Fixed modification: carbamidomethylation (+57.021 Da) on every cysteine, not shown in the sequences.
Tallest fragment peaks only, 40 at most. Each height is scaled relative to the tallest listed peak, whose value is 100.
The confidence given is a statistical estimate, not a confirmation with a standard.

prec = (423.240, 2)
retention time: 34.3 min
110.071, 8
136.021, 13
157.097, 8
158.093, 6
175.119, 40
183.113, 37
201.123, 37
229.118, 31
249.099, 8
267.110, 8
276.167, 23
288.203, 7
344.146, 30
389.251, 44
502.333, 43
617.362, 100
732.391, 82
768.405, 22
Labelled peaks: 158.093 (y1-NH3) | 175.119 (y1) | 201.123 (a2) | 229.118 (b2) | 276.167 (y2) | 344.146 (b3) | 389.251 (y3) | 502.333 (y4) | 617.362 (y5) | 732.391 (y6)
Proposed sequence: LDDLITR - 0.98
Modifications: none
Calculated mass: 844.4654 Da
Matched intensity: 80%
Bond coverage: 6 of 6
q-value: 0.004
Order not shown by the fragments: none

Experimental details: Sample conditions: organism: Medusavirus; material: purified virus particles; extract: whole virion proteins, tryptic digest; genome: AP018495. Protein digestion was performed with trypsin. Data were collected on Q Exactive Plus.